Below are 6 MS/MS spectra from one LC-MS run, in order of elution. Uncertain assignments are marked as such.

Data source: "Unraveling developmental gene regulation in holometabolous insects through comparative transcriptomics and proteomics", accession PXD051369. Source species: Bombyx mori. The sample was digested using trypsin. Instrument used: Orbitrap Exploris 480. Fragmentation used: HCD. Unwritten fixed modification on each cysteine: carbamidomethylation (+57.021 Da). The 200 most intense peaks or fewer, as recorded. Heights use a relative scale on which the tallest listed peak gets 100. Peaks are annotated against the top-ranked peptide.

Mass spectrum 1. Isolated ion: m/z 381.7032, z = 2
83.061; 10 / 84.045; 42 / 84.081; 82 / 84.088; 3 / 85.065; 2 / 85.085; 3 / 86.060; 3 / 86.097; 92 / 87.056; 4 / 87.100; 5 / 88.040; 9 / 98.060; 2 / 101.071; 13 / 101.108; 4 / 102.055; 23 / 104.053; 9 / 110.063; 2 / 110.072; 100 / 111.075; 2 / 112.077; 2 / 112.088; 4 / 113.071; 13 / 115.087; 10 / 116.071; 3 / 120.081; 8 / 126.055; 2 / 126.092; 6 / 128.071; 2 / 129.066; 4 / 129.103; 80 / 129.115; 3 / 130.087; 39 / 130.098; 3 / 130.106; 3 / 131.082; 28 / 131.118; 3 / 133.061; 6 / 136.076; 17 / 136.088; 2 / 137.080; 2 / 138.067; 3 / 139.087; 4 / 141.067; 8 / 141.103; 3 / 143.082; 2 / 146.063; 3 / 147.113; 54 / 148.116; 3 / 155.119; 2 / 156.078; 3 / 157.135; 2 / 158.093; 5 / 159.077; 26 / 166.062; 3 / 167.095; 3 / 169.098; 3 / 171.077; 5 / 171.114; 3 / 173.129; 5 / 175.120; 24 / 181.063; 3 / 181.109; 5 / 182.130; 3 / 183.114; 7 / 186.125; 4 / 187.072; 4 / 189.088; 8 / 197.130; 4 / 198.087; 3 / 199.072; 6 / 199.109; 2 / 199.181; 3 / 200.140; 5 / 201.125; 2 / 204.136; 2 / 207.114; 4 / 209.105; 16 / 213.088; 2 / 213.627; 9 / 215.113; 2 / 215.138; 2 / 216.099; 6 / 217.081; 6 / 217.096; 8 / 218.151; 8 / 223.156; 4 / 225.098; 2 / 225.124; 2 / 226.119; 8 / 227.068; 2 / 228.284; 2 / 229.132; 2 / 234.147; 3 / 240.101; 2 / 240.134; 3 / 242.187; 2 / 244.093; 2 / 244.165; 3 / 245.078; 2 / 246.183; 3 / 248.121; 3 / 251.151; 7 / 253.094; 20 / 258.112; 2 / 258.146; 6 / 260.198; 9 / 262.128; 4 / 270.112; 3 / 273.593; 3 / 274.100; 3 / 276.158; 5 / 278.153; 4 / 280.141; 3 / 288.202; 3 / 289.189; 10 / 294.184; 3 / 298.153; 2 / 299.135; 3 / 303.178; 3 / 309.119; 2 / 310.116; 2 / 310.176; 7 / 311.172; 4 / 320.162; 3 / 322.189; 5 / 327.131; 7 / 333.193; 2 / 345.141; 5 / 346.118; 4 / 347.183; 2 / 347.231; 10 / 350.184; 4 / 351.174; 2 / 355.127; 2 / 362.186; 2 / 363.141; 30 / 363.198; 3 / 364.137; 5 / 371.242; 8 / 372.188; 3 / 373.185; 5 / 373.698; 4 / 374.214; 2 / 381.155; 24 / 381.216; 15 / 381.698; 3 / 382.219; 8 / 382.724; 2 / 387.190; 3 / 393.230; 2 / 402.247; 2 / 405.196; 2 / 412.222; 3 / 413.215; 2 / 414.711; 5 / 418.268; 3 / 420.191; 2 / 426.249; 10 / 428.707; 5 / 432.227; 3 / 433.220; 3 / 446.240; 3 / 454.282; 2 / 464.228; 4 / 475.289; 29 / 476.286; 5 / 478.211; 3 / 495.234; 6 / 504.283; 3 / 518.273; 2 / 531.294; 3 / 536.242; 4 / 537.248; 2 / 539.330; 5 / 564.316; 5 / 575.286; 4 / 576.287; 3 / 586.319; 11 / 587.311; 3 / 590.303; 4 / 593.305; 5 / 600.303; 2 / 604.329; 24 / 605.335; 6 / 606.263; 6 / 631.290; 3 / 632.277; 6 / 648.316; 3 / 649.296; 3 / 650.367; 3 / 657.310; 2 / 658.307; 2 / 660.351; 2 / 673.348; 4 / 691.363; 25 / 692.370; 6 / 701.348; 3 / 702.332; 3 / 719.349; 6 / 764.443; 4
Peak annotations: 147.113 y1, 260.198 y2, 347.231 y3, 418.268 y4, 475.289 y5, 604.329 y6, 691.363 y7, 159.077 b2, 345.141 b4, 129.103 y1-H2O, 130.087 y1-NH3, 242.187 y2-H2O, 201.125 y4-NH3++, 586.319 y6-H2O, 673.348 y7-H2O, 141.067 b2-H2O, 270.112 b3-H2O, 327.131 b4-H2O, 131.082 a2, 198.087 int(GAS-H2O), 216.099 int(GAS), 84.045 imm(E-H2O), 84.081 imm(K-NH3), 86.097 imm(L/I), 101.108 imm(K), 102.055 imm(E), 85.085 imm(K-NH3) isotope, 87.100 imm(L/I) isotope, 148.116 y1 isotope, 605.335 y6 isotope, 692.370 y7 isotope
Proposed sequence: ASEGASIK [almost certain]
PTMs: none
Measured neutral mass: 761.392 Da
Probable co-eluting peptide: HDQPQLHAAK (3+), giving 218.151 y2, 253.094 b2, 289.189 y3, 381.155 b3, 426.249 y4, 539.330 y5, 606.263 b5, 719.349 b6, 764.443 y7

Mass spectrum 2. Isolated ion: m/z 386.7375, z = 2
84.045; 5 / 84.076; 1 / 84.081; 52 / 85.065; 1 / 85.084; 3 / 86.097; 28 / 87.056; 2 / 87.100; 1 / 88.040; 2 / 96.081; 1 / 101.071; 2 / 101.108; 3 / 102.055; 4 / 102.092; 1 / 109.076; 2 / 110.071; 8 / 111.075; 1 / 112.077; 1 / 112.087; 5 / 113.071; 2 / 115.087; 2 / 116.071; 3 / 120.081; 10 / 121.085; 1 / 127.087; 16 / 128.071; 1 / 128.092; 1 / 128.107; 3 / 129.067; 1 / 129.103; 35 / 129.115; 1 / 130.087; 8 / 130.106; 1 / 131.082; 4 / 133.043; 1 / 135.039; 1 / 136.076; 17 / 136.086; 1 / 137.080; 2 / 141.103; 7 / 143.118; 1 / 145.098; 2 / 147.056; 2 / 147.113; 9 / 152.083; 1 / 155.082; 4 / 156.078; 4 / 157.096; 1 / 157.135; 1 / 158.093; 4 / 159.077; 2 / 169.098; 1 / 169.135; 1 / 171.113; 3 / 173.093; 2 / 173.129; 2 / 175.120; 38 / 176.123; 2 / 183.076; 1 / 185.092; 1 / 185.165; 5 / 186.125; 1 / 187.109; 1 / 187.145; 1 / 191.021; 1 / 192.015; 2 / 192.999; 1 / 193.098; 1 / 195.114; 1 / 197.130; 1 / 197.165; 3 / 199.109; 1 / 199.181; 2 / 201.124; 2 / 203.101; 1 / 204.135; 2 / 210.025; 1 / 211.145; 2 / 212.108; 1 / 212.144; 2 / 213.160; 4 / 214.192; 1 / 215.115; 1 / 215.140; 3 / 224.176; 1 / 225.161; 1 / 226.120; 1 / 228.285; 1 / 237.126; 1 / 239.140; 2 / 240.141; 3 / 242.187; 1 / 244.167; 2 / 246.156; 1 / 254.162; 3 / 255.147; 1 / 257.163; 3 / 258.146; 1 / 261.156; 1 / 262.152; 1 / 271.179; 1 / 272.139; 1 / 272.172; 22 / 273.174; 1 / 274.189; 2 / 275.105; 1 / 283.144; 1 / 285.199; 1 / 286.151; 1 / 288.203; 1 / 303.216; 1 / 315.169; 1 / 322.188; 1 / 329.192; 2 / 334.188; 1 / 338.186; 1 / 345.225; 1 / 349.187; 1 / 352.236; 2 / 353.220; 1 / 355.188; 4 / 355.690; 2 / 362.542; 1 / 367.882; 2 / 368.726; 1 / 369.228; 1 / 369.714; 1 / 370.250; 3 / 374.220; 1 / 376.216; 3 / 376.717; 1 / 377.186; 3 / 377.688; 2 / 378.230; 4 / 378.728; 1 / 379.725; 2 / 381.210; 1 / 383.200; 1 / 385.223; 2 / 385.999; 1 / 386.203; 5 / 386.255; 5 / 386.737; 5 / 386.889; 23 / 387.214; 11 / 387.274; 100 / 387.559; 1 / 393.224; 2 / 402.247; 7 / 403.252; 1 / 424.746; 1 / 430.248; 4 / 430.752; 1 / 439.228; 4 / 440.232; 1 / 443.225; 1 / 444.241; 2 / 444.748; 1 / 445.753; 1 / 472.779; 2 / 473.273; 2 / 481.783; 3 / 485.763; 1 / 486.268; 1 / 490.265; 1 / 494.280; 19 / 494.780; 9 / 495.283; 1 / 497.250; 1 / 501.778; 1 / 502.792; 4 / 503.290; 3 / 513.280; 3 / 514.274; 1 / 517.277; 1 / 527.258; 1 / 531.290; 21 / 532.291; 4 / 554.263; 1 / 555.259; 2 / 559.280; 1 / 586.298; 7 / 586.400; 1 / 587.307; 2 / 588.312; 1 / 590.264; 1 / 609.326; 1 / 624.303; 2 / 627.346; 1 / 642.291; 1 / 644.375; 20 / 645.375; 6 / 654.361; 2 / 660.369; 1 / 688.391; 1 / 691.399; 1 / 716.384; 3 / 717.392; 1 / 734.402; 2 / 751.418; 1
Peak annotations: 175.120 y1, 288.203 y2, 345.225 y3, 402.247 y4, 531.290 y5, 644.375 y6, 242.187 b2, 158.093 y1-NH3, 271.179 y2-NH3, 513.280 y5-H2O, 627.346 y6-NH3, 224.176 b2-H2O, 225.161 b2-NH3, 353.220 b3-H2O, 101.108 a1, 214.192 a2, 386.737 p++, 84.045 imm(E-H2O), 84.081 imm(K-NH3), 86.097 imm(L/I), 102.055 imm(E), 112.087 imm(R-NH3), 129.115 imm(R), 85.084 imm(K-NH3) isotope, 87.100 imm(L/I) isotope, 176.123 y1 isotope, 403.252 y4 isotope, 532.291 y5 isotope, 645.375 y6 isotope
Proposed sequence: KLEGGLR [more likely than not]
Measured neutral mass: 771.460 Da

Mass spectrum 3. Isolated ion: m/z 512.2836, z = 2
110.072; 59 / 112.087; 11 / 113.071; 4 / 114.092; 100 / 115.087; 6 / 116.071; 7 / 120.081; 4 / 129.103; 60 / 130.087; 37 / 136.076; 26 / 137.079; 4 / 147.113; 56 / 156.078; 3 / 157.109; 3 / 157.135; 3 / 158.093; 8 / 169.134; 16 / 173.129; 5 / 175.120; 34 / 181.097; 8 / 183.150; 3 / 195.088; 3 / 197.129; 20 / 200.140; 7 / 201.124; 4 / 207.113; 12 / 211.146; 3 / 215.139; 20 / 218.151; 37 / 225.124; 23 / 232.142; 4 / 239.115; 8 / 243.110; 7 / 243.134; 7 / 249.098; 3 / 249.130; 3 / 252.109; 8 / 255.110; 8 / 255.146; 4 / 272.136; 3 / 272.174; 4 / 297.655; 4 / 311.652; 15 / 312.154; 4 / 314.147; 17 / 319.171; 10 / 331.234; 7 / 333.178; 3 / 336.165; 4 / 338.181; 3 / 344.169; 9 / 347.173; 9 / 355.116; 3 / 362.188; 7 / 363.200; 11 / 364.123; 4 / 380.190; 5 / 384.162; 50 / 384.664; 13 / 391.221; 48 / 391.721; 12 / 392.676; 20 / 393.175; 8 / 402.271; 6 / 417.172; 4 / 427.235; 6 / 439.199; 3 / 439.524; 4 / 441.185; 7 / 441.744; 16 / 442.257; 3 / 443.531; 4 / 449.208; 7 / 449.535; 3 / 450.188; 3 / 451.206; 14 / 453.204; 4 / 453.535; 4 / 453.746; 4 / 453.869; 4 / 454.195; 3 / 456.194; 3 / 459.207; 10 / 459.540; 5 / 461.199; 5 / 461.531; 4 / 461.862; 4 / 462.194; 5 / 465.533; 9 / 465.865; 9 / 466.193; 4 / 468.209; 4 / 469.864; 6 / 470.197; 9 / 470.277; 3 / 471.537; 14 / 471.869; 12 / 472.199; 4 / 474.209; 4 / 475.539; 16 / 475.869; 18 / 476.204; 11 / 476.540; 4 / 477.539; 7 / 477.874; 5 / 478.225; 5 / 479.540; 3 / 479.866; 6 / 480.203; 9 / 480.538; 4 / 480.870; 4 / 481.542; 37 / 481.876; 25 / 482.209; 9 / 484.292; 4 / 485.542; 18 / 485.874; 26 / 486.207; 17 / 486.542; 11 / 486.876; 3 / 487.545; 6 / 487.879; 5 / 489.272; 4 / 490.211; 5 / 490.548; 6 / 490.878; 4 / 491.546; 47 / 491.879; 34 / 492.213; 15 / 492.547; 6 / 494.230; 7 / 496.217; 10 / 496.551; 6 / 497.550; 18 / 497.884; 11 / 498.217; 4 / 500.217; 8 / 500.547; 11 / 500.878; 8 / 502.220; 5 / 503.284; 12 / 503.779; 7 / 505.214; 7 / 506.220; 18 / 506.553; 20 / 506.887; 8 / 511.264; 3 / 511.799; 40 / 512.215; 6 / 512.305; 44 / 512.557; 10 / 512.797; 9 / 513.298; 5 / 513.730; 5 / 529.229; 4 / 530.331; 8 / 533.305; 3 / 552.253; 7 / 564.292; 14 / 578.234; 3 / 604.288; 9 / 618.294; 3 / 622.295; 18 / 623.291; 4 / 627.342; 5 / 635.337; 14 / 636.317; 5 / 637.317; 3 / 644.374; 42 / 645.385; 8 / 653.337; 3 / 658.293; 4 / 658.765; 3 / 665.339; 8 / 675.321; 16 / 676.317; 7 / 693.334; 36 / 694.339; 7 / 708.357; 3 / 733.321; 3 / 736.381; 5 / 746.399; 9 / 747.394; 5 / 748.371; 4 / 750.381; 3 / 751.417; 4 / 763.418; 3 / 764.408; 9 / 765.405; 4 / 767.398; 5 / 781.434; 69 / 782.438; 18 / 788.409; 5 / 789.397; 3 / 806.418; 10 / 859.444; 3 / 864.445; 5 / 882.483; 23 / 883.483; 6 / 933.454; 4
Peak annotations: nothing assigned
Proposed sequence: unknown
Measured neutral mass: 1022.553 Da

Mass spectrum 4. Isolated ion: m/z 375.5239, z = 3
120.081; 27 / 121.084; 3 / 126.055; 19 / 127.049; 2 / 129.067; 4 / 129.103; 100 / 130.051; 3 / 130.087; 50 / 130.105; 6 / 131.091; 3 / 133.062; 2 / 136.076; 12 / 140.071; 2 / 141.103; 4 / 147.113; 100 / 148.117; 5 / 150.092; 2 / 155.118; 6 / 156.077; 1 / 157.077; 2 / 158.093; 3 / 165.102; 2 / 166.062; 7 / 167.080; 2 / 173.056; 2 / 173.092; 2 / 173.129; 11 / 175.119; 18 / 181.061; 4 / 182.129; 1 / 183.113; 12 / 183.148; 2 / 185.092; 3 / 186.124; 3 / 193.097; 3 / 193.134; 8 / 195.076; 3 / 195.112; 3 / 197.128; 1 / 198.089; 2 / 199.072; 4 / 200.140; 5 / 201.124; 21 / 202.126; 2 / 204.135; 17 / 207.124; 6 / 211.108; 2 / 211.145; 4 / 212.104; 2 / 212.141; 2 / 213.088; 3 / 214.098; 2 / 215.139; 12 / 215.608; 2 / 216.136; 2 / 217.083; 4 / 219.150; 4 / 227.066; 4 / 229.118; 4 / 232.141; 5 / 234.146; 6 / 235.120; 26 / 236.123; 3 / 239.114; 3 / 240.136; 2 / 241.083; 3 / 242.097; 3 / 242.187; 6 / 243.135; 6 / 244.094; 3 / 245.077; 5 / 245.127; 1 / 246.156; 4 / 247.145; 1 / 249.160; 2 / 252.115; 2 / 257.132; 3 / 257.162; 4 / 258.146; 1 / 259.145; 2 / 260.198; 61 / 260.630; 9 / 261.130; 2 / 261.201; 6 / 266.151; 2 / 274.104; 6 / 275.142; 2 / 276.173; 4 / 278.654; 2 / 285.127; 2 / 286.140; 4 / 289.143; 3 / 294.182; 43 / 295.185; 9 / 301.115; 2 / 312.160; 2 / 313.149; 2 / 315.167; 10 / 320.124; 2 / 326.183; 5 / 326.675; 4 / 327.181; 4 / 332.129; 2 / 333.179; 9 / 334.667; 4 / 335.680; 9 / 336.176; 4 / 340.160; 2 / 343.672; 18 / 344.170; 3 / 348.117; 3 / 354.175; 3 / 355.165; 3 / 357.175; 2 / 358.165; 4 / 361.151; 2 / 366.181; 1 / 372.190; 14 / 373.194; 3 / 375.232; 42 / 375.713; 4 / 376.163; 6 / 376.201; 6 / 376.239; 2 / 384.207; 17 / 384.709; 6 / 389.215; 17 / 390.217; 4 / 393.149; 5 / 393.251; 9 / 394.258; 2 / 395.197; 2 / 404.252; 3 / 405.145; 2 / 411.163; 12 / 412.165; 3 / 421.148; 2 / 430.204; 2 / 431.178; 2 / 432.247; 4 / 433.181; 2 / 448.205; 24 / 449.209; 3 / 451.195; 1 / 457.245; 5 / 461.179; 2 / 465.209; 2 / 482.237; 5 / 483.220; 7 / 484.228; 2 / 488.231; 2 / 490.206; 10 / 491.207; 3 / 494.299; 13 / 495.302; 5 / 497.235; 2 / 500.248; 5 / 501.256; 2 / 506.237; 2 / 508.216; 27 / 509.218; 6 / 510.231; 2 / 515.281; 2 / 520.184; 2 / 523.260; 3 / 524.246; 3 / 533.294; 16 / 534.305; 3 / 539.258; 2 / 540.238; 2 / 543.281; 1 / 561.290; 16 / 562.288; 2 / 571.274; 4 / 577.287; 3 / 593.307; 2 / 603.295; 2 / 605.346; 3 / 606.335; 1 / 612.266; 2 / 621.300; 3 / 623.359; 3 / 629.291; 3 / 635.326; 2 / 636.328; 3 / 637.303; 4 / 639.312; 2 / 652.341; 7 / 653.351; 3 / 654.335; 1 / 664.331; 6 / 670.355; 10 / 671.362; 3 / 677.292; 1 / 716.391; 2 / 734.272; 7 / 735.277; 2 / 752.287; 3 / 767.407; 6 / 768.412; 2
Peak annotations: 147.113 y1, 260.198 y2, 432.247 y4, 533.294 y5, 670.355 y6, 335.680 y6++, 767.407 y7, 384.207 y7++, 243.135 b2, 358.165 b3, 129.103 y1-H2O, 130.087 y1-NH3, 242.187 y2-H2O, 515.281 y5-H2O, 258.146 y5-H2O++, 652.341 y6-H2O, 326.675 y6-H2O++, 497.235 y9-H2O++, 215.139 a2, 274.104 int(TGD), 286.140 int(GDL), 411.163 int(HTGD), 451.195 int(DPHT), 508.216 int(PHTGD), 621.300 int(PHTGDL), 130.105 y1-H2O isotope, 131.091 y1-NH3 isotope, 148.117 y1 isotope, 261.201 y2 isotope, 384.709 y7++ isotope, 412.165 int(HTGD) isotope, 509.218 int(PHTGD) isotope, 671.362 y6 isotope, 768.412 y7 isotope
Proposed sequence: IEDPHTGDLK [highly likely]
PTMs: none
Measured neutral mass: 1123.550 Da

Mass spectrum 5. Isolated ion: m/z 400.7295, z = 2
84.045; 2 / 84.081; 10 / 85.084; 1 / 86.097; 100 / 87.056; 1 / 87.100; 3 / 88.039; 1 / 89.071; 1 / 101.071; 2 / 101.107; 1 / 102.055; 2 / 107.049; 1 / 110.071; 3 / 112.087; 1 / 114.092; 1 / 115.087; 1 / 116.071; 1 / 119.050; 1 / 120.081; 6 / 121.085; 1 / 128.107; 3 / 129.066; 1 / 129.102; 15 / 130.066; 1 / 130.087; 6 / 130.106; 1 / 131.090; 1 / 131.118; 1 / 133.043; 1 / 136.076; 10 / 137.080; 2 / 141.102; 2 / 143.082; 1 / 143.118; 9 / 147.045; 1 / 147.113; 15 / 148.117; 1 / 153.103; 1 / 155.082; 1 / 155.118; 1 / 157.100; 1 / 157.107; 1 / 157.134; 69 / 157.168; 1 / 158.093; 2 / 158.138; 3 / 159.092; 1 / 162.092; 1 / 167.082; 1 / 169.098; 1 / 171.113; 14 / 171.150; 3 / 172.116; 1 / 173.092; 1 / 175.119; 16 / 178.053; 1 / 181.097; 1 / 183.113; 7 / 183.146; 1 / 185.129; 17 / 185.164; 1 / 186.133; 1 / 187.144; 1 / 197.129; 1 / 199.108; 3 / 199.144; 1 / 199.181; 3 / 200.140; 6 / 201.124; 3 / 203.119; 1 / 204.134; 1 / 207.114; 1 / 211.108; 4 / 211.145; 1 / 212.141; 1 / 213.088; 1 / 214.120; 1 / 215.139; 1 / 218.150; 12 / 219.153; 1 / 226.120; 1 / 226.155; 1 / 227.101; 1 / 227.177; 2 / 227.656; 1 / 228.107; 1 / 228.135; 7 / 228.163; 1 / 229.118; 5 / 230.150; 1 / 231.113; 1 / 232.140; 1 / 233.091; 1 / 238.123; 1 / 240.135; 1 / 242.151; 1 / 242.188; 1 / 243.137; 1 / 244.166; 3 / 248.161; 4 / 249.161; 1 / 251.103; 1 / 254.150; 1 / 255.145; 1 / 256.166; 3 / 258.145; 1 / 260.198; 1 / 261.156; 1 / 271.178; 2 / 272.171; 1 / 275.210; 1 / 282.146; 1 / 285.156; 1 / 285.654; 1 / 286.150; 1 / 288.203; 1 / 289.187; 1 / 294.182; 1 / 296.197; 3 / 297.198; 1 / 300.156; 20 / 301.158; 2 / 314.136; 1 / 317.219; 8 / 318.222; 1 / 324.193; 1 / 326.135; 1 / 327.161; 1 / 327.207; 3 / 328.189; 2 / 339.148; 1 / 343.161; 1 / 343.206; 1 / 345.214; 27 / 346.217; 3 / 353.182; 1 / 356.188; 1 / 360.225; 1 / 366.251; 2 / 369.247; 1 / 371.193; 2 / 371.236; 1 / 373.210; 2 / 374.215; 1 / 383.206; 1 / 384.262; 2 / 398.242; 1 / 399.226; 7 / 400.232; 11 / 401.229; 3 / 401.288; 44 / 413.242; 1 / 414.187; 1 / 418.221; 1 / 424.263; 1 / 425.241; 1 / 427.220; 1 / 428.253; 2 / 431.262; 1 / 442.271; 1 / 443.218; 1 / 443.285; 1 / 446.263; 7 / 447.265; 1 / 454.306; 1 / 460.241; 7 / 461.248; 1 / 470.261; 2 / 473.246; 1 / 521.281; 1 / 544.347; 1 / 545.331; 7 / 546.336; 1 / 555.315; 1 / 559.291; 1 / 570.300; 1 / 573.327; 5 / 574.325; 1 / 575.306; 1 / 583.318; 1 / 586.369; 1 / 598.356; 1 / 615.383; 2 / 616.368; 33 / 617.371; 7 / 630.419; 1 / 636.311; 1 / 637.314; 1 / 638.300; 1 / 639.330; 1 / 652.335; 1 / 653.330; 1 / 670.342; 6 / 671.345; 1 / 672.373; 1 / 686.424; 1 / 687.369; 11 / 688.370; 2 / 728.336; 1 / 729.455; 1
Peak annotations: 147.113 y1, 248.161 y2, 345.214 y3, 460.241 y4, 573.327 y5, 687.369 y6, 228.135 b2, 129.102 y1-H2O, 130.087 y1-NH3, 230.150 y2-H2O, 327.207 y3-H2O, 328.189 y3-NH3, 443.218 y4-NH3, 555.315 y5-H2O, 670.342 y6-NH3, 211.108 b2-NH3, 324.193 b3-NH3, 200.140 a2, 314.136 int(DPT), 343.161 int(NID), 427.220 int(IDPT), 84.081 imm(K-NH3), 86.097 imm(L/I), 87.056 imm(N), 88.039 imm(D), 101.107 imm(K), 85.084 imm(K-NH3) isotope, 87.100 imm(L/I) isotope, 130.106 y1-H2O isotope, 131.090 y1-NH3 isotope, 148.117 y1 isotope, 346.217 y3 isotope, 461.248 y4 isotope, 574.325 y5 isotope, 671.345 y6-NH3 isotope, 688.370 y6 isotope
Proposed sequence: LNIDPTK [highly likely] / INIDPTK [less likely]
PTMs: none
Measured neutral mass: 799.444 Da

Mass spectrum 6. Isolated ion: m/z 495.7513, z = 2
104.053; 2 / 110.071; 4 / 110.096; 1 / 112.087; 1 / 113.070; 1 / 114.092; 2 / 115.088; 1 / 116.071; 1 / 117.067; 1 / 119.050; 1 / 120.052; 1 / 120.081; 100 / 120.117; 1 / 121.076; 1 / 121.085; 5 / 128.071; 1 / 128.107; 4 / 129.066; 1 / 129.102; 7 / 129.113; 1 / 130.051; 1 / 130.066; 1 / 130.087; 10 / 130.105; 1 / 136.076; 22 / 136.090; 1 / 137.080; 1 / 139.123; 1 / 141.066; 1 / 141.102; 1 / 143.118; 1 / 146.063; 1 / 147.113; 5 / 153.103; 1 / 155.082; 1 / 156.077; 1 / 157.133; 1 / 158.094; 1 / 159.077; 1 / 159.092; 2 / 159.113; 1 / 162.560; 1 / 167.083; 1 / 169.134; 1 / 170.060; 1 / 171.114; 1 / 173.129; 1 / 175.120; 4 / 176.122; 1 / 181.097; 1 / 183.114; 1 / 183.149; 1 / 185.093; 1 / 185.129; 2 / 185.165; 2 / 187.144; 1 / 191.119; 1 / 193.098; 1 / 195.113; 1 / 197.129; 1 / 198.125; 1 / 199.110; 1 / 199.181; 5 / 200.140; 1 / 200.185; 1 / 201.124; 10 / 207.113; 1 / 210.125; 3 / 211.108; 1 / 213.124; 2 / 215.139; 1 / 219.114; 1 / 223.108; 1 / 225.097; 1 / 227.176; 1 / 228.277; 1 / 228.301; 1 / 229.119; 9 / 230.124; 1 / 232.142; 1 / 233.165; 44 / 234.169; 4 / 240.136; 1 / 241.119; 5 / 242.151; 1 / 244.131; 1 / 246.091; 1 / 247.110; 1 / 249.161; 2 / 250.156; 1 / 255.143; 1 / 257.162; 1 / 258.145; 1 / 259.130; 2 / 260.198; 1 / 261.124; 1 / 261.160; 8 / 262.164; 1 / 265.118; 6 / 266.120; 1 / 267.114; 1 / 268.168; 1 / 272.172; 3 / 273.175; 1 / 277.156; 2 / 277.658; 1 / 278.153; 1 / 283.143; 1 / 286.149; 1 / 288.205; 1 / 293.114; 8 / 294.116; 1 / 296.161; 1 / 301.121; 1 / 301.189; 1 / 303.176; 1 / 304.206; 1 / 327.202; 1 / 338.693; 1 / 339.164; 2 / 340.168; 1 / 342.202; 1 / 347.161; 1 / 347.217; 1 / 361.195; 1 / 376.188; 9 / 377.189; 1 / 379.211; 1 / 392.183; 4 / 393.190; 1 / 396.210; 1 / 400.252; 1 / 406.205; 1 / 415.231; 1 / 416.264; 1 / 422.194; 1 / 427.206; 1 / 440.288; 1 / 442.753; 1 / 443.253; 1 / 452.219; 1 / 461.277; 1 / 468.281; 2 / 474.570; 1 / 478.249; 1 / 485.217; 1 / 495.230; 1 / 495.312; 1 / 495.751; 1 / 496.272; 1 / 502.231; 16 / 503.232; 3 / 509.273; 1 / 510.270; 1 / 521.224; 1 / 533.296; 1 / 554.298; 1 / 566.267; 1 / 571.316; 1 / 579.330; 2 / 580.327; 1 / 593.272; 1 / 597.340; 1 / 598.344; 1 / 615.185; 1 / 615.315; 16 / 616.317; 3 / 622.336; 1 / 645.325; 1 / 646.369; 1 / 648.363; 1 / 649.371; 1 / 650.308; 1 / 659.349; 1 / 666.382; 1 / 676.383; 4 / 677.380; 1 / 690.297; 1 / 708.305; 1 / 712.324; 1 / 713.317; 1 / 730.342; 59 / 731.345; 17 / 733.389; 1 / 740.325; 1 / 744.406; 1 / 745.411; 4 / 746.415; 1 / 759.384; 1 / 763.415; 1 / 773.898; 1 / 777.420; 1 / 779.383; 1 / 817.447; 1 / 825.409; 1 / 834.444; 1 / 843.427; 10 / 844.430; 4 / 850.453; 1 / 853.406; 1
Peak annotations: nothing assigned
Proposed sequence: no confident match
Measured neutral mass: 989.488 Da